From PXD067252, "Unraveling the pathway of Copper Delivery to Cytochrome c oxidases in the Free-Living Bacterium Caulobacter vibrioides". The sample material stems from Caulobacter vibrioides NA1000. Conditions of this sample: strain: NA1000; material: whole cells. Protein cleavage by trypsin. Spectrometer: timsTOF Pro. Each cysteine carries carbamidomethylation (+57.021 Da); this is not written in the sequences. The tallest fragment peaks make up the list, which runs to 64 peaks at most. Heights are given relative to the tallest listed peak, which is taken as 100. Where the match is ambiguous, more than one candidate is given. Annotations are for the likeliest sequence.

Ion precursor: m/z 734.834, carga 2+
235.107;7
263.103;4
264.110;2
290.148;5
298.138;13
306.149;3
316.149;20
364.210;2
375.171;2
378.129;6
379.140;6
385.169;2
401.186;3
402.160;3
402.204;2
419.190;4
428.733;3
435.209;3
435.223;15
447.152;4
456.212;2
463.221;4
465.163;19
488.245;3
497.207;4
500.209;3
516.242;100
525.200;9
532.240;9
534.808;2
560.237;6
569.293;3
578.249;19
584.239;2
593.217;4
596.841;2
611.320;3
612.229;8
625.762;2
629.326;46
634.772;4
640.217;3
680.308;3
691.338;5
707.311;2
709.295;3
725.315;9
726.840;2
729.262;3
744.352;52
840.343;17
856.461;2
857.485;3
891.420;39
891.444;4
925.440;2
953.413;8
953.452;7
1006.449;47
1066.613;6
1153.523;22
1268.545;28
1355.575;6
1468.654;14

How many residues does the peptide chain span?
12 residues in total.

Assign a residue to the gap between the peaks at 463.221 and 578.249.
The distance between the peaks is 115.028, which fits the residue mass of aspartate (D), 115.027.

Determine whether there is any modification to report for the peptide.
No.

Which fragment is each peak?
290.148: y(2), 419.190: y(3), 516.242: y(4), 629.326: y(5), 744.352: y(6), 891.420: y(7), 1006.449: y(8), 1153.523: y(9), 1268.545: y(10), 634.772: y(10)^2, 1355.575: y(11), 316.149: b(3), 463.221: b(4), 578.249: b(5), 725.315: b(6), 840.343: b(7), 402.160: y(3)-NH3, 611.320: y(5)-H2O, 298.138: b(3)-H2O, 560.237: b(5)-H2O, 707.311: b(6)-H2O, 435.223: a(4), 1468.654: parent, 235.107: int(DF-CO), 263.103: int(DF), 378.129: int(DFD), 465.163: int(SDFD), 525.200: int(DFDF)

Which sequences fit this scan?
LSDFDFDLPEDR - 99%

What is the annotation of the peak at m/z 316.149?
The signal at m/z 316.149 is annotated b(3): the first 3 residues (LSD), charge 1+.